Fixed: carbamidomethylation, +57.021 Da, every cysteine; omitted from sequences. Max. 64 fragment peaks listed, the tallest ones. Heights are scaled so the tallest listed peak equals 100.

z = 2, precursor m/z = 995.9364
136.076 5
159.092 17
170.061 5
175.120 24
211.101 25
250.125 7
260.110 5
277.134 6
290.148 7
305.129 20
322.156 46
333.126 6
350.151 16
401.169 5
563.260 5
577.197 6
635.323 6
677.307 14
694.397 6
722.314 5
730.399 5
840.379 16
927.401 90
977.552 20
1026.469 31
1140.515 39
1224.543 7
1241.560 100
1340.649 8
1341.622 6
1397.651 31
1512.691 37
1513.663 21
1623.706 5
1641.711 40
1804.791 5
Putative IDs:
1. WYEDGVTNVSYNCIDR: 0.99
Chemical formula: C86H123N23O30S
Calculated mass: 1989.8527 Da
Backbone bonds with an ion: 14 of 15
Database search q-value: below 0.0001
Protein's organism: Brucella abortus
Observed mass: 1989.858 Da
Order not fixed by the main ion series: C13-I14
Labelled peaks:
136.076 5 Y immonium
159.092 17 W immonium
170.061 5 ?
175.120 24 y1
211.101 25 ?
250.125 7 ?
260.110 5 ?
277.134 6 ?
290.148 7 y2
305.129 20 ?
322.156 46 a2
333.126 6 ?
350.151 16 b2
401.169 5 EDGV internal
563.260 5 y4
577.197 6 ?
635.323 6 ?
677.307 14 y5
694.397 6 ?
722.314 5 ?
730.399 5 ?
840.379 16 y6
927.401 90 y7
977.552 20 ?
1026.469 31 y8
1140.515 39 y9
1224.543 7 y10-17
1241.560 100 y10
1340.649 8 y11
1341.622 6 ?
1397.651 31 y12
1512.691 37 y13
1513.663 21 ?
1623.706 5 y14-18
1641.711 40 y14
1804.791 5 y15

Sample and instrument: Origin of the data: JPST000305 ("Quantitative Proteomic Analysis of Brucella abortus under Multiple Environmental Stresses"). Sample origin: Brucella abortus. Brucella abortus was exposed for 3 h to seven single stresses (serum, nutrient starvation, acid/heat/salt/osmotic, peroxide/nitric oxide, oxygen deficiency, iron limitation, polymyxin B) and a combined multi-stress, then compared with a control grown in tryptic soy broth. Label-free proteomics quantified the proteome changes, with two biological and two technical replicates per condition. Conditions of this sample: strain: 104-M; material: cells. Enzyme used for proteolysis: trypsin. Mass spectrometer used: Q Exactive.